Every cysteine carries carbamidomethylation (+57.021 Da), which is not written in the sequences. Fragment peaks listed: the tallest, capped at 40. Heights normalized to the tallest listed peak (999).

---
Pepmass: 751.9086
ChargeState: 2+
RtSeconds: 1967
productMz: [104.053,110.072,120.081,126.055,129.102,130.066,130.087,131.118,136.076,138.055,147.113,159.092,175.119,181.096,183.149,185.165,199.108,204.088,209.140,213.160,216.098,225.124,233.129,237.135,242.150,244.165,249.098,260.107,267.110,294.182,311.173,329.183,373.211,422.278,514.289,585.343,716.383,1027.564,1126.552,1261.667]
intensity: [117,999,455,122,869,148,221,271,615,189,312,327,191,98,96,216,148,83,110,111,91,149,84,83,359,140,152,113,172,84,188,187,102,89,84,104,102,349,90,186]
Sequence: IQSFPTIMYFKK (confident)
Mods: none
Theoretical neutral mass: 1501.8003 Da
Mass error: +1.6 ppm
Explained intensity: 55%
Bonds covered: 7 of 11
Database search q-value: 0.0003
Taxon: Trichuris suis
Neutral mass: 1501.803 Da
Stretches of unproven order: I1-Q2, P5-I7, F10-K11
What each peak is: 147.113 y1, 422.278 y3, 585.343 y4, 716.383 y5, 1027.564 y8, 514.289 y8^2, 1261.667 y10, 242.150 b2, 329.183 b3, 129.102 y1-H2O, 130.087 y1-NH3, 225.124 b2-NH3, 311.173 b3-H2O, 181.096 internal-PT-H2O, 199.108 internal-PT, 216.098 internal-QS, 104.053 imm. M, 120.081 imm. F, 136.076 imm. Y

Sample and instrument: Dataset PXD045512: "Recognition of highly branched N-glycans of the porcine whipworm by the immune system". The sample derives from Trichuris suis. Peptides were generated by digestion with trypsin. Data were collected on Q Exactive.